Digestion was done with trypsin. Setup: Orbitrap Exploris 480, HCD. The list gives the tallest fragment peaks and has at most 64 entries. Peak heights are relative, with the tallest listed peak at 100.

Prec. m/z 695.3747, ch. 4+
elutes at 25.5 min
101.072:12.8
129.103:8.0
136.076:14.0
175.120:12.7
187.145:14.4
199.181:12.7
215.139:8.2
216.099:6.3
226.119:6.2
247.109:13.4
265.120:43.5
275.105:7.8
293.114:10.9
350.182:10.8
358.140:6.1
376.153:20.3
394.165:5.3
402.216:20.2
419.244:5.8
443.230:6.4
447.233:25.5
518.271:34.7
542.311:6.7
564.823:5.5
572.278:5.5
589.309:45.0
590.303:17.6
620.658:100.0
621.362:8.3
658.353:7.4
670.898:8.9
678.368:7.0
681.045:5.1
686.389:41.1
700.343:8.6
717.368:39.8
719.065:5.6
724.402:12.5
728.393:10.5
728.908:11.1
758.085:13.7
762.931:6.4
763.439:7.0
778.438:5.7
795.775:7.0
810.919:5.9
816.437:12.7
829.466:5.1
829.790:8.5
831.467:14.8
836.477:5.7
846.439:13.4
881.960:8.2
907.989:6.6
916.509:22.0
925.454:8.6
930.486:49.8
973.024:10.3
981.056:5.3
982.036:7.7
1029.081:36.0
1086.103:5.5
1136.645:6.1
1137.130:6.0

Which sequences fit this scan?
#1 EYTLTNPQGLHARPASLLVQAAGQSR (99%)

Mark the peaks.
Imm-Q at 101.072, Imm-Y at 136.076, y1 at 175.120, int. TL-28 at 187.145, int. TL at 215.139, int. TN at 216.099, int. PQ at 226.119, a2 at 265.120, b2-18 at 275.105, b2 at 293.114, y7-18^2+ at 350.182, b3-18 at 376.153, b3 at 394.165, y4 at 447.233, y5 at 518.271, y6-17 at 572.278, y6 at 589.309, y20^3+ at 686.389, y7-17 at 700.343, y7 at 717.368, y21^3+ at 724.402, y22^3+ at 758.085, y15^2+ at 762.931, y15^2+ isotope at 763.439, y23^3+ at 795.775, y8 at 816.437, y24^3+ at 829.466, y16^2+ at 831.467, y18^2+ at 916.509, b18-18^2+ at 973.024, b18^2+ at 982.036, y20^2+ at 1029.081, y21^2+ at 1086.103

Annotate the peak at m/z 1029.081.
m/z 1029.081 is assigned as y20^2+, that is, the last 20 residues (PQGLHARPASLLVQAAGQSR), charge 2+.